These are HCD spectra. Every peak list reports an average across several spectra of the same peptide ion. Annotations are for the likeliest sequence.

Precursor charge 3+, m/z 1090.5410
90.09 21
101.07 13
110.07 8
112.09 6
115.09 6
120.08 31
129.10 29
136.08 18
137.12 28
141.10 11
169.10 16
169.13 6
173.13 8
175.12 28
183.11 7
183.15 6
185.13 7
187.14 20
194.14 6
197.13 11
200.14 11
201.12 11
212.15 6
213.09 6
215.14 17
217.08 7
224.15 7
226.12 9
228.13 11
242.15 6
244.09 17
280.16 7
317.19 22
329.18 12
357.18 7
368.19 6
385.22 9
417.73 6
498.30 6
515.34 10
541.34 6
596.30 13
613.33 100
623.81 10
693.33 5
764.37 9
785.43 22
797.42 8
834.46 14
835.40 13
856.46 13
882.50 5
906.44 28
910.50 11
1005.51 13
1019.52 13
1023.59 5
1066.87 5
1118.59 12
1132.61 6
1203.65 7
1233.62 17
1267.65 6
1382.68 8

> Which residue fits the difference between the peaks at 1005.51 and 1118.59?
The separation is 113.08, consistent with leucine or isoleucine (L/I) at residue mass 113.08.

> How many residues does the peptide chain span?
Residue count: 29.

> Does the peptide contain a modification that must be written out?
Yes, the peptide carries a heavy SILAC label on K13 and oxidation on M15.

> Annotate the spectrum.
y_1 (175.12) | y_3 (317.19) | y_6 (693.33) | y_7 (764.37) | y_8 (835.40) | y_9 (906.44) | y_10 (1005.51) | y_11 (1118.59) | y_12 (1233.62) | b_3 (385.22) | b_4 (498.30) | b_5 (613.33) | b_7 (797.42) | b_8 (910.50) | b_9 (1023.59) | b_11 (1267.65) | b_12 (1382.68) | b_2-NH3 2+ (120.08) | b_3-NH3 (368.19) | b_5-NH3 (596.30) | a_8 (882.50) | SL-CO internal (173.13) | SL-H2O internal (183.11) | SL internal (201.12) | DP internal (213.09) | VAA internal (242.15) | R-NH3 immonium (112.09)

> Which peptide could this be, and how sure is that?
RVEIDPSLLEDDK[Label:13C(6)15N(2)]EM[Oxidation]LEDLVAAAFNDAAR
ID confidence: 99%
Close rivals: none in contention

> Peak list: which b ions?
b3, b4, b5, b7, b8, b9, b11 and b12.